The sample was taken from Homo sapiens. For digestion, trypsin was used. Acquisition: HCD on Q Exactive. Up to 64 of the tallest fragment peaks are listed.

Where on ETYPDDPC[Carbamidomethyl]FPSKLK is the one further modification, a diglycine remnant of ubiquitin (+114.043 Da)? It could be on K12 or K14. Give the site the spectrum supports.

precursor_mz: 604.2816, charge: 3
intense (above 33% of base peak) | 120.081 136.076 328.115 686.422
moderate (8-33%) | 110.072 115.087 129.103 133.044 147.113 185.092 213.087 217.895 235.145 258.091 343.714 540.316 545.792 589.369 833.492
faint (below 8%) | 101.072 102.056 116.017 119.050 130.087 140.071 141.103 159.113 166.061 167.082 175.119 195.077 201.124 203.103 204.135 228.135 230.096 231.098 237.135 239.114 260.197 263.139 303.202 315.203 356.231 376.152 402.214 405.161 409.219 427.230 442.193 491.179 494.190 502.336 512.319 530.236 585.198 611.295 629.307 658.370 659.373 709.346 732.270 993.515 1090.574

Localization to K12 is in line with y_1 at 147.113 and y_2 at 260.197; localization to K14 is not. Site = K12; peptide = ETYPDDPC[Carbamidomethyl]FPSK[GG]LK.

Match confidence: 99%
Fragment assignments:
147.113 → y_1
260.197 → y_2
502.336 → y_3
589.369 → y_4
686.422 → y_5
343.714 → y_5^2+
833.492 → y_6
993.515 → y_7
1090.574 → y_8
545.792 → y_8^2+
709.346 → y_11^2+
231.098 → b_2
129.103 → y_1-H2O
130.087 → y_1-NH3
213.087 → b_2-H2O
376.152 → b_3-H2O
102.056 → a_1
203.103 → a_2
167.082 → int PS-H2O
185.092 → int PS
230.096 → int PC[Carbamidomethyl]-CO
258.091 → int PC[Carbamidomethyl]
328.115 → int PDD
356.231 → int K[GG]L
405.161 → int PC[Carbamidomethyl]F
409.219 → int PSK[GG]-H2O
427.230 → int PSK[GG]
491.179 → int YPDD
540.316 → int PSK[GG]L
585.198 → int PDDPC[Carbamidomethyl]
732.270 → int PDDPC[Carbamidomethyl]F
120.081 → F immonium
133.044 → C(cam) immonium
136.076 → Y immonium